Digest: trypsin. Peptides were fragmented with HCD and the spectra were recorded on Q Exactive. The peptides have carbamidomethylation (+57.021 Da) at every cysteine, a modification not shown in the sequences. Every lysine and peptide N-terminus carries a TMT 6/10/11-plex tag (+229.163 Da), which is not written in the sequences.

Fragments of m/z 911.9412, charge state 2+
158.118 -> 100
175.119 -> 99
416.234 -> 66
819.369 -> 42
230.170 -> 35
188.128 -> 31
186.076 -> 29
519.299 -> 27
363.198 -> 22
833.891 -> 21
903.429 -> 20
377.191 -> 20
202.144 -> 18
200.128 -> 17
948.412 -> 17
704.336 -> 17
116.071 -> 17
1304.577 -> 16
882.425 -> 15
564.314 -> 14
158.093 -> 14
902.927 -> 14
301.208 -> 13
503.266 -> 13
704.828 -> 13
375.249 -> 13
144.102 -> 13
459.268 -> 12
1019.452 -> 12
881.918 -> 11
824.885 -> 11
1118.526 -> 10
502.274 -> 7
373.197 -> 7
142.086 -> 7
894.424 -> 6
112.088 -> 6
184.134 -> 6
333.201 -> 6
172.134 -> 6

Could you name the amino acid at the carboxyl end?
Arginine, i.e. R.

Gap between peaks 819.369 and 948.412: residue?
The step is 129.043; glutamate (E) has residue mass 129.043 and matches it.

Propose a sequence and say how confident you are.
ADSSNDEAVADTSRR, very high, 99%

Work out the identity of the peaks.
112.088  immonium R-NH3
158.093  y1-NH3
175.119  y1
230.170  whole tag
301.208  b1
416.234  b2
502.274  y4-NH3
503.266  b3
519.299  y4
704.336  b5
819.369  b6
824.885  b14^2
902.927  parent-H2O^2
903.429  parent-NH3^2
948.412  b7
1019.452  b8
1118.526  b9
1304.577  b11

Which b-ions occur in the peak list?
b1, b2, b3, b5, b6, b7, b8, b9, b11 and b14.

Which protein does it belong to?
Laminin subunit alpha-4 (Lama4, P97927), residues 676 to 690.

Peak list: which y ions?
y1 and y4.